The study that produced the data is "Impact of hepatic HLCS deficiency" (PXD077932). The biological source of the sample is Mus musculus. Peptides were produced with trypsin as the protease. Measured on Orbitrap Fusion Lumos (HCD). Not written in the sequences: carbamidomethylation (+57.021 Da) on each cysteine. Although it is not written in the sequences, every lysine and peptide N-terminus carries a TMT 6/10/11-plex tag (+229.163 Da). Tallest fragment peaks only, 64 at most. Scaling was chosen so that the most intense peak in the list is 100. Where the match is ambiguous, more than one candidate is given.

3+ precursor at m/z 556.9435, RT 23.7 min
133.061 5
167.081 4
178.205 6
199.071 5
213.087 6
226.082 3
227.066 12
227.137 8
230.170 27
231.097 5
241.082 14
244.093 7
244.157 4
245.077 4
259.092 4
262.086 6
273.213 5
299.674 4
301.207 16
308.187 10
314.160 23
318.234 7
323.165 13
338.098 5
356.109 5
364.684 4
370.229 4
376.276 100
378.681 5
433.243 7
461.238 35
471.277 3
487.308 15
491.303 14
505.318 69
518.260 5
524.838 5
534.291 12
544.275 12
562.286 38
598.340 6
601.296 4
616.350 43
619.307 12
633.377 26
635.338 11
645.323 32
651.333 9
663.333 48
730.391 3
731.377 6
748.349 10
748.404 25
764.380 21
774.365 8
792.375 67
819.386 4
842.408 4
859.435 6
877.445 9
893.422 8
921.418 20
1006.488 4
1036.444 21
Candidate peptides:
#1 ACTTEEDQEK: very high
Modifications: only the fixed ones; Calculated monoisotopic mass: 1667.8078 Da; Error: +0.5 ppm; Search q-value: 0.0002
Ion assignments:
133.061 5 n/a
167.081 4 n/a
178.205 6 n/a
199.071 5 n/a
213.087 6 int TE-H2O
226.082 3 n/a
227.066 12 int ED-H2O
227.137 8 n/a
230.170 27 cleaved tag
231.097 5 int TE
241.082 14 int EE-H2O
244.093 7 int DQ
244.157 4 y2-H2O++
245.077 4 int ED
259.092 4 int EE
262.086 6 int CT
273.213 5 a1+
299.674 4 n/a
301.207 16 b1+
308.187 10 y3-H2O++
314.160 23 n/a
318.234 7 n/a
323.165 13 n/a
338.098 5 n/a
356.109 5 n/a
364.684 4 n/a
370.229 4 n/a
376.276 100 y1+
378.681 5 n/a
433.243 7 a2+
461.238 35 b2+
471.277 3 n/a
487.308 15 y2-H2O+
491.303 14 n/a
505.318 69 y2+
518.260 5 n/a
524.838 5 n/a
534.291 12 a3+
544.275 12 b3-H2O+
562.286 38 b3+
598.340 6 n/a
601.296 4 n/a
616.350 43 y3-NH3+
619.307 12 n/a
633.377 26 y3+
635.338 11 a4+
645.323 32 b4-H2O+
651.333 9 n/a
663.333 48 b4+
730.391 3 y4-H2O+
731.377 6 y4-NH3+
748.349 10 n/a
748.404 25 y4+
764.380 21 a5+
774.365 8 b5-H2O+
792.375 67 b5+
819.386 4 n/a
842.408 4 n/a
859.435 6 y5-H2O+
877.445 9 y5+
893.422 8 a6+
921.418 20 b6+
1006.488 4 y6+
1036.444 21 b7+